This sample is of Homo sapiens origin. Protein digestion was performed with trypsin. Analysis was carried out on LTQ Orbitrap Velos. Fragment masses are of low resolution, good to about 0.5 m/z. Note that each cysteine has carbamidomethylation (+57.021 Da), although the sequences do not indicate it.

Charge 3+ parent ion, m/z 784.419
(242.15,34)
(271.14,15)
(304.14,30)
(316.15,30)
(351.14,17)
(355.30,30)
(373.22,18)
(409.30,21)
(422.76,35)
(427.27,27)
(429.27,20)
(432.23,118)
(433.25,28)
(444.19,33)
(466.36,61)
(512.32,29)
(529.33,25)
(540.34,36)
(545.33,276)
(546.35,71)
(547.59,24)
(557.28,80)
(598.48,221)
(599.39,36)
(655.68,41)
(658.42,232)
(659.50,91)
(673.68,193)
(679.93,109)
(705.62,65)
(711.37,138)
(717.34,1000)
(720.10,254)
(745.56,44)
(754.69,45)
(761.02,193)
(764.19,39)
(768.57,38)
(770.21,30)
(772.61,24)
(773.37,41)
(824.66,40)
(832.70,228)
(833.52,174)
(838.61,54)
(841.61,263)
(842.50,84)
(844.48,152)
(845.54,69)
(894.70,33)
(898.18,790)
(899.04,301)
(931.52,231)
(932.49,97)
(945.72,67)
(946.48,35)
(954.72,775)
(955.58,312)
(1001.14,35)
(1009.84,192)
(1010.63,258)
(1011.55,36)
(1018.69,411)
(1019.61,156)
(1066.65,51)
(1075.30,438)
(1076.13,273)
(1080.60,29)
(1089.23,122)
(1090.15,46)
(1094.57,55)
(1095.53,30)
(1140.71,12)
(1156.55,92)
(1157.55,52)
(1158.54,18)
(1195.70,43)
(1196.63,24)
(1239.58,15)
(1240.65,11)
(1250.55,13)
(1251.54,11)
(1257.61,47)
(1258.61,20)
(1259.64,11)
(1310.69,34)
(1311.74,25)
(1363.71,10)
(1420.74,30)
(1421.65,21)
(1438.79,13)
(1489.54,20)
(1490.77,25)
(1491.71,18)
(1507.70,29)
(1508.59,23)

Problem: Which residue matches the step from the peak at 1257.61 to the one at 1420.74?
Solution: The gap is 163.13, which matches tyrosine (Y), residue mass 163.06.

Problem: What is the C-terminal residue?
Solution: Arginine, written R.

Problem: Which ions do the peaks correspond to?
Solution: {"y2": 304.14, "b3": 316.15, "y6²⁺": 422.76, "b4-NH3": 427.27, "y3": 432.23, "y3 iso1": 433.25, "b4": 444.19, "y7²⁺": 466.36, "a5": 529.33, "b5-NH3": 540.34, "y4": 545.33, "y4 iso1": 546.35, "b5": 557.28, "y9²⁺": 598.48, "y5": 658.42, "y5 iso1": 659.50, "y16-H2O³⁺ or y16-NH3³⁺": 673.68, "y17³⁺": 717.34, "y11²⁺": 720.10, "y18³⁺": 761.02, "y13²⁺": 841.61, "y6": 844.48, "y6 iso1": 845.54, "y14²⁺": 898.18, "y7": 931.52, "y7 iso1": 932.49, "y15²⁺": 954.72, "y16²⁺": 1018.69, "y17²⁺": 1075.30, "b18²⁺": 1089.23, "y8": 1094.57, "y8 iso1": 1095.53, "b10": 1156.55, "b10 iso1": 1157.55, "y9": 1195.70, "y9 iso1": 1196.63, "b11": 1257.61, "b11 iso1": 1258.61, "y10": 1310.69, "y10 iso1": 1311.74, "b12": 1420.74, "b12 iso1": 1421.65, "y11": 1438.79, "b13": 1507.70, "b13 iso1": 1508.59}

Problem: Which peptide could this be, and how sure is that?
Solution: {"AMLQLLQDKDTYSWLLKER": 0.99}